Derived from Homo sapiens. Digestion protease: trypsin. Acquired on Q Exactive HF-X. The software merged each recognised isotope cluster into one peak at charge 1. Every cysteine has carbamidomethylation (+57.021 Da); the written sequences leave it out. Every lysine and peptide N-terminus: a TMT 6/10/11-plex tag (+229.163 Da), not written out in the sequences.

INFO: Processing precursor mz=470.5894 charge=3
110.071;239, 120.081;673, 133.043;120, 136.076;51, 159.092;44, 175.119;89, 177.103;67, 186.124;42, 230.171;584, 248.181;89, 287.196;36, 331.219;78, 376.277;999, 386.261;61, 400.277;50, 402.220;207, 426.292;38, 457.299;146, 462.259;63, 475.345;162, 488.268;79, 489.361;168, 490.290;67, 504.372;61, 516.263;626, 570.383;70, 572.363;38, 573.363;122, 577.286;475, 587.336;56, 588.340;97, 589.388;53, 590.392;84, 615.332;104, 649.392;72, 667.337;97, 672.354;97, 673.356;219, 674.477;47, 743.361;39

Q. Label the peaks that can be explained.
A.
- 133.043: imm C(cam)
- 230.171: tag ion
- 331.219: b_1
- 376.277: y_1
- 462.259: b_2
- 489.361: y_2
- 577.286: b_3
- 649.392: y_3
- 743.361: b_5-H2O

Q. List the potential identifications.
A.
1) TMDPSCLK (prob. 99%)